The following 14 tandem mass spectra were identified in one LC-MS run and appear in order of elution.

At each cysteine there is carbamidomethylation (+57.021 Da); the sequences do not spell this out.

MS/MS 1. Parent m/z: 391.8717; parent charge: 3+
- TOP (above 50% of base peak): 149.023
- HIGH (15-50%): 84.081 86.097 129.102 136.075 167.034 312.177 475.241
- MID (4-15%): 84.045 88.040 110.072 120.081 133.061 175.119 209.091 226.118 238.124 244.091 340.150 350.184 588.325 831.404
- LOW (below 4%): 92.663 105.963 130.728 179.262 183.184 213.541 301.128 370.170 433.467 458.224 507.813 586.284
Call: DKVDQLYHR, firm
Bonds covered: 6 of 8; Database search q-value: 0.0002; Residues the ladder does not order: D1-V3
Fragment matches: immonium Q-NH3 at 84.045; immonium K-NH3 at 84.081; immonium L/I at 86.097; a1 at 88.040; immonium H at 110.072; immonium Y at 136.075; y1 at 175.119; b2-H2O at 226.118; y3++ at 238.124; internal DQ at 244.091; internal YH at 301.128; y2 at 312.177; b6++ at 350.184; b4 at 458.224; y3 at 475.241; b5 at 586.284; y4 at 588.325; y6 at 831.404

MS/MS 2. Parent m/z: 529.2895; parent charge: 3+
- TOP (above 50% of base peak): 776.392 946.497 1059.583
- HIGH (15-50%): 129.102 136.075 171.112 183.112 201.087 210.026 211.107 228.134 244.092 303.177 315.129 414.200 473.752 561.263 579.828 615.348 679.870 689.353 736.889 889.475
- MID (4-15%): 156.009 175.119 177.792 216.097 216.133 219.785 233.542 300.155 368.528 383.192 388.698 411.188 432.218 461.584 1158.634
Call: INEAVLGLSKEEQR, firm
Bonds covered: 13 of 13; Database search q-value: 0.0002; Residues the ladder does not order: none
Fragment matches: internal AV at 171.112; y1 at 175.119; internal EA at 201.087; b2-NH3 at 211.107; internal NE-CO at 216.097; internal SK at 216.133; b2 at 228.134; internal NE at 244.092; internal EAV at 300.155; y2 at 303.177; internal NEA at 315.129; y6++ at 388.698; b4-NH3 at 411.188; internal NEAV at 414.200; y3 at 432.218; y8++ at 473.752; y4 at 561.263; y10++ at 579.828; y11++ at 615.348; y12++ at 679.870; y5 at 689.353; y13++ at 736.889; y6 at 776.392; y7 at 889.475; y8 at 946.497; y9 at 1059.583

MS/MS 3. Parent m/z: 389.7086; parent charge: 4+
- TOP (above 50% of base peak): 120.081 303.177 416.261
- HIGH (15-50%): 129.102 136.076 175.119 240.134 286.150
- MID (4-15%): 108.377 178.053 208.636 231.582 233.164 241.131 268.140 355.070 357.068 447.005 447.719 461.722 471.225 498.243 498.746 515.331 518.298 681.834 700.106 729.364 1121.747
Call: EKEKYDFTVLQR, good
Bonds covered: 4 of 11; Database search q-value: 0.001; Residues the ladder does not order: E1-T8
Fragment matches: immonium F at 120.081; immonium Y at 136.076; y1 at 175.119; y3++ at 208.636; b2-H2O at 240.134; y2-NH3 at 286.150; y2 at 303.177; y3 at 416.261; b7-H2O++ at 461.722; y4 at 515.331

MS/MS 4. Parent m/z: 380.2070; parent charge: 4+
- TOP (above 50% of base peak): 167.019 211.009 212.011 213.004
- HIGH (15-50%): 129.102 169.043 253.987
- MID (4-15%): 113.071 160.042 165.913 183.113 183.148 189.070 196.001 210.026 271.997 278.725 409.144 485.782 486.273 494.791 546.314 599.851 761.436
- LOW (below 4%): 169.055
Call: MGMPIQVSKGWRK, good
Bonds covered: 5 of 12; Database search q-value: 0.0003; Residues the ladder does not order: M1-G2, P4-I5, Q6-V7, S8-K9, G10-K13
Fragment matches: y1-H2O at 129.102; b2 at 189.070; y8-H2O++ at 485.782; y8-NH3++ at 486.273; y8++ at 494.791; y4 at 546.314; y10++ at 599.851; y6 at 761.436

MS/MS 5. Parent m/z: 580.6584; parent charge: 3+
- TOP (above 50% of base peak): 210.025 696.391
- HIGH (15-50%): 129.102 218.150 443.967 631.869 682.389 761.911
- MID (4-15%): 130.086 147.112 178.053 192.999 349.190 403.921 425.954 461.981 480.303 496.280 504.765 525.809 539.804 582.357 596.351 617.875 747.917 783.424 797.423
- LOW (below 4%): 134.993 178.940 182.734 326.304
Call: ARLRPPNVSSLAEMAK, good
Bonds covered: 6 of 15; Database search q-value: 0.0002; Residues the ladder does not order: A1-S10
Fragment matches: y1-H2O at 129.102; y1-NH3 at 130.086; y1 at 147.112; y2 at 218.150; y3 at 349.190; b4-NH3 at 480.303; b10++ at 539.804; b11++ at 596.351; b12++ at 631.869; b13++ at 696.391; b14++ at 761.911; b15++ at 797.423

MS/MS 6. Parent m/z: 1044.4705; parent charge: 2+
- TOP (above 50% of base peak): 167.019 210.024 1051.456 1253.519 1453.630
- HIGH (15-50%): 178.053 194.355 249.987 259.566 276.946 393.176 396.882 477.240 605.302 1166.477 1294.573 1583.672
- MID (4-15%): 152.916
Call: ATYGLESLSDGCAASGATSNR, good
Bonds covered: 7 of 20; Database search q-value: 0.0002; Residues the ladder does not order: A1-G4, L5-E6, S7-L8, G11-S15, G16-A17, T18-R21
Fragment matches: b4 at 393.176; y4 at 477.240; y6 at 605.302; y11 at 1051.456; y12 at 1166.477; y13 at 1253.519; y15 at 1453.630

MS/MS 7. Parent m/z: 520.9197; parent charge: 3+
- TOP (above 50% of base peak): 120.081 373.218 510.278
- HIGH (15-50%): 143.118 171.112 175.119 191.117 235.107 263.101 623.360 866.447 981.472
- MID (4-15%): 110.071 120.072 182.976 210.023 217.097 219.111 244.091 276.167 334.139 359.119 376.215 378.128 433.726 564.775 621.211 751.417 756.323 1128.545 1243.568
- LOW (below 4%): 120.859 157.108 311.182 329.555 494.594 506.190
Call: VAFDFDDQLHPTR, firm
Bonds covered: 11 of 12; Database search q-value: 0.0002; Residues the ladder does not order: V1-A2
Fragment matches: immonium H at 110.071; immonium F at 120.081; a2 at 143.118; y1-H2O at 157.108; b2 at 171.112; y1 at 175.119; internal AF-CO at 191.117; internal AF at 219.111; internal FD-CO at 235.107; internal DQ at 244.091; internal FD at 263.101; y2 at 276.167; internal AFD at 334.139; internal DDQ at 359.119; y3 at 373.218; y6++ at 376.215; internal DFD at 378.128; y7++ at 433.726; internal FDDQ at 506.190; y4 at 510.278; y9++ at 564.775; y5 at 623.360; y6 at 751.417; y7 at 866.447; y8 at 981.472; y9 at 1128.545; y10 at 1243.568

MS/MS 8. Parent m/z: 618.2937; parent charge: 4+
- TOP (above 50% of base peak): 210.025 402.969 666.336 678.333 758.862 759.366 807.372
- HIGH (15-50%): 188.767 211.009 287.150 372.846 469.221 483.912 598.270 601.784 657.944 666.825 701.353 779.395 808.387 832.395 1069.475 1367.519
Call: FRPYNEFDAKGREYVEYMR, good
Bonds covered: 7 of 18; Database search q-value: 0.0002; Residues the ladder does not order: F1-N5, A9-K10, G11-V15, Y17-R19
Fragment matches: b2-NH3 at 287.150; y3 at 469.221; y4 at 598.270; y9++ at 601.784; b5 at 678.333; y11++ at 701.353; y12++ at 758.862; y12++ isotope at 759.366; b6 at 807.372; y13++ at 832.395; b8 at 1069.475

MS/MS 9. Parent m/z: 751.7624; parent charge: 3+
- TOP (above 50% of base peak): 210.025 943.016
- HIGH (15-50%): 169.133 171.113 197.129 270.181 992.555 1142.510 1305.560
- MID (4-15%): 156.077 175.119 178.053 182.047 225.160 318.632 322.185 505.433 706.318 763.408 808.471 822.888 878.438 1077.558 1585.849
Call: GLVVPVLRDVQKADFAQIER, good
Bonds covered: 7 of 19; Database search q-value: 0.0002; Residues the ladder does not order: G1-L2, P5-Q11, K12-A13, F15-E19
Fragment matches: internal VP-CO at 169.133; b2 at 171.113; y1 at 175.119; internal VP at 197.129; b3 at 270.181; y6 at 763.408; y7 at 878.438; y16++ at 943.016; y17++ at 992.555; y9 at 1077.558

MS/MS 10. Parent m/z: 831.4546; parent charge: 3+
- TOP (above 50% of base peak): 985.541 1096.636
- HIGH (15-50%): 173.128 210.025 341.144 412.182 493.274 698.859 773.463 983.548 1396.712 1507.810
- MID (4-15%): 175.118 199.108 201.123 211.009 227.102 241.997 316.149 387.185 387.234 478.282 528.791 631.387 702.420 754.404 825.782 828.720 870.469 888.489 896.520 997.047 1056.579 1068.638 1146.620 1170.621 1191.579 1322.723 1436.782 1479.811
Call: SLDAIVRDLLPENAPDAATQKVR, firm
Bonds covered: 15 of 22; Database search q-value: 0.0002; Residues the ladder does not order: S1-L2, V6-D8, P11-E12, T19-V22
Fragment matches: a2 at 173.128; y1 at 175.118; internal PE-CO at 199.108; b2 at 201.123; internal PE at 227.102; b3 at 316.149; internal PEN at 341.144; b4 at 387.185; y7++ at 387.234; internal PENA at 412.182; y9++ at 493.274; y10++ at 528.791; y5 at 631.387; y13++ at 698.859; y6 at 702.420; b14++ at 754.404; y7 at 773.463; p-NH3+++ at 825.782; b8 at 870.469; y8 at 888.489; b9 at 983.548; y9 at 985.541; y18++ at 997.047; y10 at 1056.579; a10 at 1068.638; b10 at 1096.636; y21++ at 1146.620; y11 at 1170.621; b12 at 1322.723; y13 at 1396.712; b13 at 1436.782; a14 at 1479.811; b14 at 1507.810

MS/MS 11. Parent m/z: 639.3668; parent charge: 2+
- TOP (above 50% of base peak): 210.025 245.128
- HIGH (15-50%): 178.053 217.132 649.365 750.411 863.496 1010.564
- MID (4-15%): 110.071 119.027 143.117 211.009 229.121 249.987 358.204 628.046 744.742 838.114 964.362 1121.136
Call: GLPFITPLYTR, good
Bonds covered: 4 of 10; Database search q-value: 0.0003; Residues the ladder does not order: G1-P3, P7-R11
Fragment matches: a2 at 143.117; y5 at 649.365; y6 at 750.411; y7 at 863.496; y8 at 1010.564

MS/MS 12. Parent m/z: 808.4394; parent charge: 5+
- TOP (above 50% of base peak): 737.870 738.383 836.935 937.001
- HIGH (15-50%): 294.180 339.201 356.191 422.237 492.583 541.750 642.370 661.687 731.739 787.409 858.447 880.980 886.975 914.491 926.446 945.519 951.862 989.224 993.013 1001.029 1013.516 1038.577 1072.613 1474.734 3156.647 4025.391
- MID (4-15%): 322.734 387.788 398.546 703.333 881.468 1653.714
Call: LNQAEAEGIFLAGRPFIPLQTVVVPQGRVDEYHVFK, good
Bonds covered: 10 of 35; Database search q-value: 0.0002; Residues the ladder does not order: L1-Q3, A4-I9, L11-I17, P18-L19, T21-V22, P25-V34, F35-K36
Fragment matches: y2 at 294.180; internal PLQ at 339.201; b3 at 356.191; y12++ at 737.870; y13++ at 787.409; y14++ at 836.935; b17++ at 914.491; b9 at 926.446; y16++ at 937.001; y26+++ at 989.224; y17++ at 1001.029; y12 at 1474.734

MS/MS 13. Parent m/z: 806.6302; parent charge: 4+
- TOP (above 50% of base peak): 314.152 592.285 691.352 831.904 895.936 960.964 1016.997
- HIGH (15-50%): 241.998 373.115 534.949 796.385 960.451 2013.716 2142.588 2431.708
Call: MSLSPCDLSEALEQAQEREMNLVQMGTR, good
Bonds covered: 7 of 27; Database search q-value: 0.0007; Residues the ladder does not order: M1-A11, Q16-L22, Q24-R28
Fragment matches: b3-H2O at 314.152; internal PCD at 373.115; y5 at 592.285; y6 at 691.352; y13++ at 796.385; y14++ at 831.904; y15++ at 895.936; y16++ at 960.451; y17++ at 1016.997

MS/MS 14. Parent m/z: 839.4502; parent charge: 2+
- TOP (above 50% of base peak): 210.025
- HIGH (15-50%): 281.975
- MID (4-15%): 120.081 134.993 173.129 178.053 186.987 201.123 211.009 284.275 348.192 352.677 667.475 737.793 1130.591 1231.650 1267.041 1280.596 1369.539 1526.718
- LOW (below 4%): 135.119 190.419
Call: SLFVTPMDLWLEVK, good
Bonds covered: 4 of 13; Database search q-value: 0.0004; Residues the ladder does not order: S1-L2, P6-K14
Fragment matches: immonium F at 120.081; a2 at 173.129; b2 at 201.123; b3 at 348.192; y9 at 1130.591; y10 at 1231.650

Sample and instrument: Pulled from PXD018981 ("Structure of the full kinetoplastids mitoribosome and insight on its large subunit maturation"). The study's record names Leishmania tarentolae and Trypanosoma cruzi cruzi. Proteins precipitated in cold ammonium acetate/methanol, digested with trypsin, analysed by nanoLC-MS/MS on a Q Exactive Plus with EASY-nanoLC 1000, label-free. Cleavage enzyme: trypsin.